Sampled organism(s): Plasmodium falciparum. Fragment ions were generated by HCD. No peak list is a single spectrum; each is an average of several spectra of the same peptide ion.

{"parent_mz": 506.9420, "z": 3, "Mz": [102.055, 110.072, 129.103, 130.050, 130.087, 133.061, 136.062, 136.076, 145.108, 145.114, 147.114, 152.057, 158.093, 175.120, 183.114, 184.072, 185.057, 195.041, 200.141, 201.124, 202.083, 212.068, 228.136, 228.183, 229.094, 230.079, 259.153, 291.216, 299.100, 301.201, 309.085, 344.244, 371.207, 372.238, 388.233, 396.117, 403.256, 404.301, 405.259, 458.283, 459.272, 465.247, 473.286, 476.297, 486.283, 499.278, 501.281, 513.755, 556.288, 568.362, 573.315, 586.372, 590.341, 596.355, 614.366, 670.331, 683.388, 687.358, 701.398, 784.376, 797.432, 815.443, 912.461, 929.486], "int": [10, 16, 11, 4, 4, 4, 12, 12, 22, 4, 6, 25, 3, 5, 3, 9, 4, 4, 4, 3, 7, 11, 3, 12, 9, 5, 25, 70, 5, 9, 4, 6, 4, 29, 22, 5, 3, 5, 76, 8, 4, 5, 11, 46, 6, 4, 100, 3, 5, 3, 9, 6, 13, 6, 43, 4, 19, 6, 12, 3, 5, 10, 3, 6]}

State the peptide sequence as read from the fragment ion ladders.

The precursor sits at m/z 506.9420 with charge 3+, so the neutral mass is 1517.804 Da.

y series, read from the C-terminus, starting from water plus a proton (19.018):
y1 291.216: +272.198 = K(+144.10)
y2 405.259: +114.043 = N
y3 476.297: +71.038 = A
y4 590.341: +114.044 = N
From the last y ion up to MH+: 928.47 = an open gap

Series: b; read from: N-terminus; start: a proton (1.007):
b1 259.153: +258.146 = N with the terminal +144.10
b2 372.238: +113.085 = L/I
b3 501.281: +129.043 = E
b4 614.366: +113.085 = L/I
b5 701.398: +87.032 = S
b6 815.443: +114.045 = N
b7 929.486: +114.043 = N

This spectrum was matched to [iTRAQ4plex]-NLELSNNNANK[iTRAQ4plex], which has a computed mass of 1517.804 Da. The mass differences alone cannot distinguish L from I.

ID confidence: secure, 99%
Peak labels: immonium E = 102.055; intact tag = 145.108; internal LS-H2O = 183.114; internal SN-H2O = 184.072; internal LS = 201.124; internal SN = 202.083; internal NN = 229.094; b1 = 259.153; y1 = 291.216; a2 = 344.244; b2 = 372.238; y2-NH3 = 388.233; y2 = 405.259; y3-H2O = 458.283; y3-NH3 = 459.272; a3 = 473.286; y3 = 476.297; b3 = 501.281; y4-NH3 = 573.315; a4 = 586.372; y4 = 590.341; b4-H2O = 596.355; b4 = 614.366; b5-H2O = 683.388; y5-NH3 = 687.358; b5 = 701.398; b6-H2O = 797.432; b6 = 815.443; b7-NH3 = 912.461; b7 = 929.486